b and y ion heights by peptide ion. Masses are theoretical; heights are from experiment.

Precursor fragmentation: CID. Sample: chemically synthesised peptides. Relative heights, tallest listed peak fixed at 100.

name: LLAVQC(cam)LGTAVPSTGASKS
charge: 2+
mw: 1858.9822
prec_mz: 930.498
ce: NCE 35
peak_list:
- moz: 449.235
  int: 2
  ann: "y5"
- moz: 525.340
  int: 1
  ann: "b5"
- moz: 550.283
  int: 3
  ann: "y6"
- moz: 637.315
  int: 2
  ann: "y7"
- moz: 685.370
  int: 2
  ann: "b6"
- moz: 732.362
  int: 2
  ann: "y15^2+"
- moz: 734.368
  int: 100
  ann: "y8"
- moz: 781.896
  int: 2
  ann: "y16^2+"
- moz: 798.454
  int: 5
  ann: "b7"
- moz: 817.414
  int: 2
  ann: "y17^2+"
- moz: 833.436
  int: 14
  ann: "y9"
- moz: 855.476
  int: 2
  ann: "b8"
- moz: 873.956
  int: 1
  ann: "y18^2+"
- moz: 877.977
  int: 4
  ann: "b18^2+"
- moz: 904.473
  int: 6
  ann: "y10"
- moz: 956.523
  int: 3
  ann: "b9"
- moz: 1005.521
  int: 4
  ann: "y11"
- moz: 1027.560
  int: 9
  ann: "b10"
- moz: 1062.543
  int: 15
  ann: "y12"
- moz: 1126.629
  int: 37
  ann: "b11"
- moz: 1175.627
  int: 4
  ann: "y13"
- moz: 1335.657
  int: 5
  ann: "y14"
- moz: 1411.761
  int: 1
  ann: "b14"
- moz: 1463.716
  int: 3
  ann: "y15"
- moz: 1539.820
  int: 2
  ann: "b16"

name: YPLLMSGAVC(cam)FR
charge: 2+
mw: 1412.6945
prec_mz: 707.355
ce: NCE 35
peak_list:
- moz: 261.123
  int: 5
  ann: "b2"
- moz: 322.187
  int: 3
  ann: "y2"
- moz: 374.207
  int: 14
  ann: "b3"
- moz: 482.218
  int: 17
  ann: "y3"
- moz: 487.292
  int: 19
  ann: "b4"
- moz: 577.296
  int: 2
  ann: "y10^2+"
- moz: 581.286
  int: 15
  ann: "y4"
- moz: 618.332
  int: 22
  ann: "b5"
- moz: 625.823
  int: 30
  ann: "y11^2+"
- moz: 652.324
  int: 12
  ann: "y5"
- moz: 762.385
  int: 3
  ann: "b7"
- moz: 796.377
  int: 75
  ann: "y7"
- moz: 833.423
  int: 7
  ann: "b8"
- moz: 927.418
  int: 100
  ann: "y8"
- moz: 932.491
  int: 7
  ann: "b9"
- moz: 1040.502
  int: 44
  ann: "y9"
- moz: 1092.522
  int: 2
  ann: "b10"
- moz: 1153.586
  int: 20
  ann: "y10"
- moz: 1239.590
  int: 2
  ann: "b11"

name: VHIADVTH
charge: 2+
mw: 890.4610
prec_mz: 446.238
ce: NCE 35
peak_list:
- moz: 156.077
  int: 11
  ann: "y1"
- moz: 237.135
  int: 77
  ann: "b2"
- moz: 257.124
  int: 5
  ann: "y2"
- moz: 350.219
  int: 38
  ann: "b3"
- moz: 356.193
  int: 10
  ann: "y3"
- moz: 396.704
  int: 55
  ann: "y7^2+"
- moz: 421.256
  int: 3
  ann: "b4"
- moz: 471.220
  int: 5
  ann: "y4"
- moz: 536.283
  int: 10
  ann: "b5"
- moz: 542.257
  int: 40
  ann: "y5"
- moz: 635.351
  int: 3
  ann: "b6"
- moz: 655.341
  int: 100
  ann: "y6"
- moz: 736.399
  int: 9
  ann: "b7"